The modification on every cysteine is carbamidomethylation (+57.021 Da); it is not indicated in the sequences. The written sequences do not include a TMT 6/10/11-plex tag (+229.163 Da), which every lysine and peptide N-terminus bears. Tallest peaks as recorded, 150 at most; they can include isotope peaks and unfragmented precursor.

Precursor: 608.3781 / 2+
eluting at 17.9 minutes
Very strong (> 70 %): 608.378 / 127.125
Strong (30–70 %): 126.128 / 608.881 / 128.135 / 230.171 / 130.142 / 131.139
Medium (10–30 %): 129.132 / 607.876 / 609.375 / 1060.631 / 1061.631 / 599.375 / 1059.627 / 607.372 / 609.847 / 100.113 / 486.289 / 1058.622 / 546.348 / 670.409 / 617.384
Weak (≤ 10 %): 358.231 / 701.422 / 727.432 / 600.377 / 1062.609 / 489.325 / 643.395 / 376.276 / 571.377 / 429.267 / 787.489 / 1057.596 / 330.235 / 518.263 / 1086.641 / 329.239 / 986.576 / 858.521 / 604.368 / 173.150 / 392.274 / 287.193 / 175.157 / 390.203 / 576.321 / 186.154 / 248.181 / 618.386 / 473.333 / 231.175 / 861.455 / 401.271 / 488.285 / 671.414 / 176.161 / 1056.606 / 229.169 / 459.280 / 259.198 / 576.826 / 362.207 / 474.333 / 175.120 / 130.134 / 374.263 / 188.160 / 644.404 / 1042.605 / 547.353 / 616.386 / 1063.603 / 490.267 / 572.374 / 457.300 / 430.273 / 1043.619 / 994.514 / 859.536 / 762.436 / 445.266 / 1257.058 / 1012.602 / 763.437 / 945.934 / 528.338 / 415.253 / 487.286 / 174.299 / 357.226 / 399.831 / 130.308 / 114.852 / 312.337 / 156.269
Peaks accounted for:
* 376.276 = y1 +K
* 489.325 = y2 +P(+15.99)
* 546.348 = y3 +G
* 617.384 = y4 +A
* 787.489 = y6 +GI
* 858.521 = y7 +A
* 287.193 = b1 +G
* 358.231 = b2 +A
* 429.267 = b3 +A
* 486.289 = b4 +G
* 599.375 = b5 +I
* 670.409 = b6 +A
* 727.432 = b7 +G
* 528.338 = y3-18
* 357.226 = y5-17^2
* 259.198 = a1
* 330.235 = a2
* 401.271 = a3
* 571.377 = a5
* 608.378 = precursor^2
* 230.171 = intact tag
* 126.128 = reporter
* 127.125 = reporter
* 128.135 = reporter
* 129.132 = reporter
* 130.134 = reporter
* 130.142 = reporter
* 131.139 = reporter
* 231.175 = intact tag isotope
* 430.273 = b3 isotope
* 547.353 = y3 isotope
* 600.377 = b5 isotope
* 608.881 = precursor^2 isotope
* 618.386 = y4 isotope
* 671.414 = b6 isotope
Best match: GAAGIAGP(+15.99)K (confidence 90%)
Calculated mass: 1214.7389 Da; Mass error: +2.3 ppm; Share of listed intensity explained: 69%; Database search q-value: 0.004; Protein: Collagen alpha-1(II) chain (COL2A1, P02458); Protein's organism: Homo sapiens; Neutral mass: 1214.742 Da; Residues the ladder does not order: none

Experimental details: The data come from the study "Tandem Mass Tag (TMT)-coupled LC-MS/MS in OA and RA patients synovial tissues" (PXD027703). The biological source of the sample is Homo sapiens. Experimental condition: run type: fraction series; material: synovial tissue; mixed groups: rheumatoid arthritis pools and osteoarthritis pools; extract: high pH reversed-phase peptide fraction. The sample was digested using trypsin. Acquired on Q Exactive with HCD.